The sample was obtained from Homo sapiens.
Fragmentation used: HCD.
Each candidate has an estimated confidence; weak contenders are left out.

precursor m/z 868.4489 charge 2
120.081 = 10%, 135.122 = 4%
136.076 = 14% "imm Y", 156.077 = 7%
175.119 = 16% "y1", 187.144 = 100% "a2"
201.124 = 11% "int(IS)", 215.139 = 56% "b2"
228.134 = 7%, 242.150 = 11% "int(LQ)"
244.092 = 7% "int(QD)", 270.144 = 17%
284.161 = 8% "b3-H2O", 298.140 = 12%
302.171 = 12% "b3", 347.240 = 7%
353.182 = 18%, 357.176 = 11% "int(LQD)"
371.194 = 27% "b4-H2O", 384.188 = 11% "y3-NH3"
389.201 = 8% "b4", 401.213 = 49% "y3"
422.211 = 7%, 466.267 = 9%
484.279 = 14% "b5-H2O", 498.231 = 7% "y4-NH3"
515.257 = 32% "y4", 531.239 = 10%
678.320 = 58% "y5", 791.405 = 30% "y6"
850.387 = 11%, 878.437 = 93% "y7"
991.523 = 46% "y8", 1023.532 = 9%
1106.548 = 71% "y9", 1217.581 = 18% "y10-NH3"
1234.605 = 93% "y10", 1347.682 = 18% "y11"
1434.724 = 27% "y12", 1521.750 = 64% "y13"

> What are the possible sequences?
1. TISSLQDLSIYNPER | firm

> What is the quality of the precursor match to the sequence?
Taking 868.4467 as the calculated m/z, the error equals +2.5 ppm.

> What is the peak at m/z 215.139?
The peak at m/z 215.139 is b2: the first 2 residues (TI), charge 1+.

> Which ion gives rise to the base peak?
m/z 187.144 is identified as a2, representing the first 2 residues (TI), charge 1+, minus CO.